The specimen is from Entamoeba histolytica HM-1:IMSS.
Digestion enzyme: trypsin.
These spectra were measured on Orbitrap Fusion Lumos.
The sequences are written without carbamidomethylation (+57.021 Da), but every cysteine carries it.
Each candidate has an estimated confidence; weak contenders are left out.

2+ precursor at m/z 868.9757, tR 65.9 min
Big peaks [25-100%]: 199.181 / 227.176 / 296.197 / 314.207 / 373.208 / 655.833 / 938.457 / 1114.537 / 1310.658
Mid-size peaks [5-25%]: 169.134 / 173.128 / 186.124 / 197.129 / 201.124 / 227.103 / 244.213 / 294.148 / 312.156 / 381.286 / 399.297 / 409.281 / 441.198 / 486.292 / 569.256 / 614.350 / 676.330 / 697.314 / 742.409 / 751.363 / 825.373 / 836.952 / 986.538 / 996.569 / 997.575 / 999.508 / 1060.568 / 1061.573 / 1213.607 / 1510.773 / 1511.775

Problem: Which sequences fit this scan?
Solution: LLSLPVDEQGAQLPEK
Estimated confidence: almost certain, 99%

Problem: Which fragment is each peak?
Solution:
m/z 373.208: y3
m/z 486.292: y4
m/z 614.350: y5
m/z 742.409: y7
m/z 999.508: y9
m/z 1114.537: y10
m/z 1213.607: y11
m/z 1310.658: y12
m/z 655.833: y12^2
m/z 1510.773: y14
m/z 227.176: b2
m/z 314.207: b3
m/z 296.197: b3-H2O
m/z 409.281: b4-H2O
m/z 199.181: a2
m/z 169.134: internal PV-CO
m/z 173.128: internal LS-CO
m/z 197.129: internal PV
m/z 201.124: internal LS
m/z 227.103: internal PE
m/z 312.156: internal PVD
m/z 441.198: internal PVDE
m/z 569.256: internal PVDEQ
m/z 1511.775: y14 iso1